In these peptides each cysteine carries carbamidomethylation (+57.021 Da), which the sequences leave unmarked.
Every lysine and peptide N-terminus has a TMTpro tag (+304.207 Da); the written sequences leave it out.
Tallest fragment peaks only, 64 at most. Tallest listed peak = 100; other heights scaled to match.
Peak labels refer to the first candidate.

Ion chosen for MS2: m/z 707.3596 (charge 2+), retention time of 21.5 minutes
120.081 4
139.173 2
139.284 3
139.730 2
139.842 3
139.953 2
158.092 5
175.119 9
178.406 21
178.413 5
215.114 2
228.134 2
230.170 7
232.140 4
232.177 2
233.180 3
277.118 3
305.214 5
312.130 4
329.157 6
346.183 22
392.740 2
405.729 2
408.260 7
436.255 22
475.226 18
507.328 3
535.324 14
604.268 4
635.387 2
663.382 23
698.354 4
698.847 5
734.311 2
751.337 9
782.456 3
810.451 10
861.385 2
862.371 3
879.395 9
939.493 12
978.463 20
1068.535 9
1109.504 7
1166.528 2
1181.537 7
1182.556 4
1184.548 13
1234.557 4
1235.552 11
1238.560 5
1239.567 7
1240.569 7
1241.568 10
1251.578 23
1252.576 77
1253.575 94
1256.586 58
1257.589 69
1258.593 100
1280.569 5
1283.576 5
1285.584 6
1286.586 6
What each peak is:
175.119,y1
232.140,y2
346.183,y3
475.226,y4
604.268,y5
751.337,y6
879.395,y7
978.463,y8
436.255,b1
535.324,b2
663.382,b3
810.451,b4
939.493,b5
1068.535,b6
158.092,y1-NH3
215.114,y2-NH3
329.157,y3-NH3
734.311,y6-NH3
861.385,y7-H2O
862.371,y7-NH3
408.260,a1
507.328,a2
635.387,a3
782.456,a4
698.354,p-H2O++
698.847,p-NH3++
120.081,F immonium
305.214,tag ion
Proposed peptide: MVQFEENGR
Probability correct: 0.99
Molecular formula: C54[13C]7H97N15[15N]2O19S
Mass error: +0.3 ppm
Matched intensity: 29%
Bonds covered: 8 of 8
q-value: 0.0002
Species: Homo sapiens

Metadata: The biological material was derived from Homo sapiens. Proteins were proteolysed with trypsin. The instrument in this experiment was Orbitrap Fusion Lumos; ions were fragmented by HCD.